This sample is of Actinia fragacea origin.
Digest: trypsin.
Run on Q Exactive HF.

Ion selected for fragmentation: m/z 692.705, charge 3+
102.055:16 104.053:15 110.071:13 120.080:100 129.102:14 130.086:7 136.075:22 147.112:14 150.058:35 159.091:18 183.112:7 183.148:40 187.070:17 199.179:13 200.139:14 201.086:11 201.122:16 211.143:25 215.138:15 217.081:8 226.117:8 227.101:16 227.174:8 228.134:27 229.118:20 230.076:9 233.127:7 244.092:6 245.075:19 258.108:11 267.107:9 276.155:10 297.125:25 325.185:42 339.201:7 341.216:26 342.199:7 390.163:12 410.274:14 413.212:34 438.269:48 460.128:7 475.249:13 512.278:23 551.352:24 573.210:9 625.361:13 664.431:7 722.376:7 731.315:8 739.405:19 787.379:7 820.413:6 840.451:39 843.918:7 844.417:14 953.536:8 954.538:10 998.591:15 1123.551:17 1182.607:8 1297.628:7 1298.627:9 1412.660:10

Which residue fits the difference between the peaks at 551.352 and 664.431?
They sit 113.079 apart, and that matches leucine or isoleucine (L/I) (residue mass 113.084).

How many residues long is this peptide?
Length: 19 residues.

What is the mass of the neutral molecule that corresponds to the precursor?
Result 2075.093 Da; calc: (m/z − 1.00728) × 3.

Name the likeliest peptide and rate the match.
#1 PLNLILDDGGDLTNIVHEK	99%

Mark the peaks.
102.055 imm. E; 110.071 imm. H; 129.102 y1-18; 130.086 y1-17; 147.112 y1; 183.148 a2; 211.143 b2; 230.076 internal-DGG; 276.155 y2; 325.185 b3; 341.216 internal-LNL; 342.199 internal-ILD; 410.274 a4; 413.212 y3; 438.269 b4; 512.278 y4; 551.352 b5; 625.361 y5; 664.431 b6; 722.376 y6-17; 739.405 y6; 840.451 y7; 953.536 y8; 1123.551 b11; 1182.607 y11; 1297.628 y12; 1298.627 y12 isotope; 1412.660 y13

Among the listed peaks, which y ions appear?
y1, y2, y3, y4, y5, y6, y7, y8, y11, y12 and y13.

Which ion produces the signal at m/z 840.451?
The peak at m/z 840.451 belongs to y7, i.e. the last 7 residues (TNIVHEK), charge 1+.